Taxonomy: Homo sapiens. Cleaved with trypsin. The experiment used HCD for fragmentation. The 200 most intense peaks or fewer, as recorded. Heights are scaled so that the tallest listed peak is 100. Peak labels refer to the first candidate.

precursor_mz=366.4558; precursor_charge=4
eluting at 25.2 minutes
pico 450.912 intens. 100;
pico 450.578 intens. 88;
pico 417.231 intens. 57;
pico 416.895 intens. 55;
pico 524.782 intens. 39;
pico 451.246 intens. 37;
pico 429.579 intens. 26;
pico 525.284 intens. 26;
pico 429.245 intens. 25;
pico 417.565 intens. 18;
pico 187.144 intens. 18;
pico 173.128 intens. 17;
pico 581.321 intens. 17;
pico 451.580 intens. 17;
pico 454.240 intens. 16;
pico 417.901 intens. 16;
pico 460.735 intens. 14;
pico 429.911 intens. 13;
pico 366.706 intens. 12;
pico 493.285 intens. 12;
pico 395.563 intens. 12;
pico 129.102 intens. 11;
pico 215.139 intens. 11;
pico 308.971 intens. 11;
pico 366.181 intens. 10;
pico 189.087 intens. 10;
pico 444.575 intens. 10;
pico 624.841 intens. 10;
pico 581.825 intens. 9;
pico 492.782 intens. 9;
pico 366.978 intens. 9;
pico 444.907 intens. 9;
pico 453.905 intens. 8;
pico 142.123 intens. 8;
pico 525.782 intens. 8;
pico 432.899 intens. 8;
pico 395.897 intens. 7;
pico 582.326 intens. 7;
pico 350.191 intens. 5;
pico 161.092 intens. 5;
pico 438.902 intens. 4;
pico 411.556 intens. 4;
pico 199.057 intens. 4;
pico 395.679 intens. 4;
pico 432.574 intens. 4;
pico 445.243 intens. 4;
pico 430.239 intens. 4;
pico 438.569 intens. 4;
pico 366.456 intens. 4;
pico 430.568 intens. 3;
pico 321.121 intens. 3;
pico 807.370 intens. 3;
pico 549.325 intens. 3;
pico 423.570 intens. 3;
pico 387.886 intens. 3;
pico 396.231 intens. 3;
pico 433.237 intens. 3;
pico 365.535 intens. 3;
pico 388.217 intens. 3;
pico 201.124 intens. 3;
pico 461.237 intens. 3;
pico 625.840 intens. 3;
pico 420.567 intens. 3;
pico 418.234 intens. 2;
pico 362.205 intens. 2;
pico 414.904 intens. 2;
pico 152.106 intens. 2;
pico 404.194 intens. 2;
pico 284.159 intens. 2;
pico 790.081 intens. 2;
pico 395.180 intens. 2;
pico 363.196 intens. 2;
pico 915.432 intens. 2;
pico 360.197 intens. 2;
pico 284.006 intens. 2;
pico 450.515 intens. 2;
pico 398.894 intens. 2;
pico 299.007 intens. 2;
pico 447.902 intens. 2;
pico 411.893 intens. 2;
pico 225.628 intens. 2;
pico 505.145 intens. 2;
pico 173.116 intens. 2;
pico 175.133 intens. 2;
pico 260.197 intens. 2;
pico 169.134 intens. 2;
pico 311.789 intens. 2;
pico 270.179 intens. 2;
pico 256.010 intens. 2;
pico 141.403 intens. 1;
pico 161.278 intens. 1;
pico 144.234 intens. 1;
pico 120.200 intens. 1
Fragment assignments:
* 187.14 = a2
* 215.14 = b2
* 225.63 = y3^2
* 284.16 = b3-H2O
* 350.19 = y8^3
* 366.46 = precursor^4
* 387.89 = y9^3
* 388.22 = y9^3+i
* 395.68 = y6-NH3^2
* 404.19 = y6^2
* 416.90 = y10^3
* 417.23 = y10^3+i
* 417.57 = y10^3+2i
* 417.90 = y10^3+3i
* 430.24 = b11^3
* 450.58 = y11^3
* 450.91 = y11^3+i
* 451.25 = y11^3+2i
* 451.58 = y11^3+3i
* 460.74 = y7^2
* 461.24 = y7^2+i
* 492.78 = y8-CH4SO^2
* 524.78 = y8^2
* 525.28 = y8^2+i
* 525.78 = y8^2+2i
* 549.33 = y9-CH4SO^2
* 581.32 = y9^2
* 581.83 = y9^2+i
* 582.33 = y9^2+2i
* 624.84 = y10^2
Candidates, best first:
1) LTSIKIQNDKM(+15.99)R, 99%
Chemical formula: C61H111N19O20S | Calculated monoisotopic mass: 1461.7973 Da | Share of listed intensity explained: 63% | Bonds covered: 8 of 11 | From protein: Receptor-type tyrosine-protein phosphatase alpha (PTPRA, P18433) | Stretches of unproven order: Q7-D9, K10-M11